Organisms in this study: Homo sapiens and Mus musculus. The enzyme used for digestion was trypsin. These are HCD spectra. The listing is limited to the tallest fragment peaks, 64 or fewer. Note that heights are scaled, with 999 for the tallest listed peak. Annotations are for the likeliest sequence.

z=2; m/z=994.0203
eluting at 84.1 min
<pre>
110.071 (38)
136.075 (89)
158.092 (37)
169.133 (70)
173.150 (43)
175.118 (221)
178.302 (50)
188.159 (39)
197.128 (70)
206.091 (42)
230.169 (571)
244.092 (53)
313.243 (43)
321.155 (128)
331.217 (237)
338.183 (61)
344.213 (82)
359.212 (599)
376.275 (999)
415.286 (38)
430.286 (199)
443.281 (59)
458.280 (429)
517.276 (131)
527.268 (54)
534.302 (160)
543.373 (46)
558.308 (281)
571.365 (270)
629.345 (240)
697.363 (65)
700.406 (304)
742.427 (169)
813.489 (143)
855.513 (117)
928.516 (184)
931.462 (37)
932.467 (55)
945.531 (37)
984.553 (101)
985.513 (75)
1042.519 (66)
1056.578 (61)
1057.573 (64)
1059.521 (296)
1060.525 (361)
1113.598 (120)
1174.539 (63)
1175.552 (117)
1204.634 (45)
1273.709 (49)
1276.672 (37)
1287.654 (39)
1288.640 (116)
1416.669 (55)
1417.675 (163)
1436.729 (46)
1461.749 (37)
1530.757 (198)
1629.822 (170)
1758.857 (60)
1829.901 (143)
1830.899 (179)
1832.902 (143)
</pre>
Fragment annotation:
immonium Y 136.075
y1-17 158.092
PV-28 internal 169.133
y1 175.118
PV internal 197.128
cleaved tag 230.169
DQ internal 244.092
y2-17 321.155
a1 331.217
y2 338.183
b1 359.212
a2 430.286
b2 458.280
y4-17 517.276
y4 534.302
a3 543.373
b3 571.365
y5 697.363
b4 700.406
b5 813.489
b6 928.516
y7 931.462
precursor-17^2 985.513
b7 1056.578
b7 isotope 1057.573
y8 1059.521
y8 isotope 1060.525
y9 1174.539
y11 1416.669
Likeliest peptide: (tmt)-EVIEIDQFSYPVYR - almost certain, 99%
Mods: a TMT 6/10/11-plex tag on the N-terminus; Theoretical neutral mass: 1986.0301 Da; Bond coverage: 11 of 13; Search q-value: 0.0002; Neutral mass: 1986.026 Da